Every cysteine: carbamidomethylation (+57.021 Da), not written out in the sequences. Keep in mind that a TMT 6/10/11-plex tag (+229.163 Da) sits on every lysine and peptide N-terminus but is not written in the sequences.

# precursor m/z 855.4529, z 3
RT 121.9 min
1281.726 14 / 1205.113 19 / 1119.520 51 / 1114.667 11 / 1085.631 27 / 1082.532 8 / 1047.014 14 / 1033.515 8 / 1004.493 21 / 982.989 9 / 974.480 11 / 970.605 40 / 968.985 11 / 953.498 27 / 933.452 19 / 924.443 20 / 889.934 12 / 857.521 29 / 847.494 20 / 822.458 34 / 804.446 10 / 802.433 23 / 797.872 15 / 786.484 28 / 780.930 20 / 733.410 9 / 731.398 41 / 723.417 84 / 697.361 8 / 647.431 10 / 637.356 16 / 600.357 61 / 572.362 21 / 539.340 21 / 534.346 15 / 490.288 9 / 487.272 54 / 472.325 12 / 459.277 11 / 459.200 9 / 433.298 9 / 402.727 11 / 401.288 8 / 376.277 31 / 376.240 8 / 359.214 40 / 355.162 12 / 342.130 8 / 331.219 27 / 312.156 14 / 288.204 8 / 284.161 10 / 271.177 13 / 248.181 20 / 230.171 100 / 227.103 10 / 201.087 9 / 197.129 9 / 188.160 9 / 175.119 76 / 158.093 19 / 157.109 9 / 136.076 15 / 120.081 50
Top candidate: EQLMASDDFGRDLASVQALLR
Match probability: 99%
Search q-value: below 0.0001; From protein: Spectrin alpha chain, non-erythrocytic 1 (Sptan1, P16546); Position in protein: 275-295; Taxon: Mus musculus; Precursor neutral mass: 2563.337 Da; Stretches of unproven order: S6-D7, F9-R11
Fragment ions:
120.081 imm. F
157.109 y1-H2O
158.093 y1-NH3
175.119 y1
230.171 whole tag
271.177 y2-NH3
288.204 y2
331.219 a1
359.214 b1
401.288 y3
459.277 a2
472.325 y4
487.272 b2
572.362 a3
600.357 b3
723.417 y13 2+
731.398 b4
780.930 y14 2+
786.484 y7
797.872 b12 2+
802.433 b5
857.521 y8
889.934 b14 2+
924.443 b15-H2O 2+
933.452 b15 2+
970.605 y9
974.480 b16-NH3 2+
982.989 b16 2+
1004.493 b7
1047.014 b17 2+
1082.532 b18 2+
1085.631 y10
1119.520 b8
1281.726 y12-NH3

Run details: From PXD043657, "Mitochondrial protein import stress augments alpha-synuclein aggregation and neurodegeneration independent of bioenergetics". Sample: Mus musculus. Digestion was done with trypsin. Instrument for these spectra: Orbitrap Fusion Lumos.